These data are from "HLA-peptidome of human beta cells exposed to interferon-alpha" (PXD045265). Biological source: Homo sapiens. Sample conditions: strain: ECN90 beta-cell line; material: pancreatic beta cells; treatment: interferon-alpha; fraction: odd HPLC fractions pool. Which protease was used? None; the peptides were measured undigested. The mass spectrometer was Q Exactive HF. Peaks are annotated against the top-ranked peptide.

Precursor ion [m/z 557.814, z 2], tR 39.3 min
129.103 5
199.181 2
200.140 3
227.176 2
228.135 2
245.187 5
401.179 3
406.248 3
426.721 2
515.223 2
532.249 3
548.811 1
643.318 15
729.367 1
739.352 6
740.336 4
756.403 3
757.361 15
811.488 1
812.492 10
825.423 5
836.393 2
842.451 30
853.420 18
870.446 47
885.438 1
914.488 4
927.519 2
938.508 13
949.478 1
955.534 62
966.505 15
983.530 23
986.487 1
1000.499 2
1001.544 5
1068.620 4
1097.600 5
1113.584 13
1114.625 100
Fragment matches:
245.187 → y2 +LL
401.179 → b3 +RED
515.223 → b4 +N
643.318 → b5 +K
757.361 → b6 +N
870.446 → b7 +I
983.530 → b8 +L
227.176 → y2-H2O
739.352 → b6-H2O
740.336 → b6-NH3
853.420 → b7-NH3
426.721 → b7-H2O++
966.505 → b8-NH3
729.367 → a6
842.451 → a7
955.534 → a8
548.811 → p-H2O++
1114.625 → p
Rank 1: REDNKNILL 99%
Modifications: none; Chemical formula: C47H83N15O16; Bond coverage: 6 of 8; Protein: Potassium channel subfamily T member 2 (KCNT2, Q6UVM3); Organism: Homo sapiens; Precursor neutral mass: 1113.613 Da; Order taken from the database: R1-D3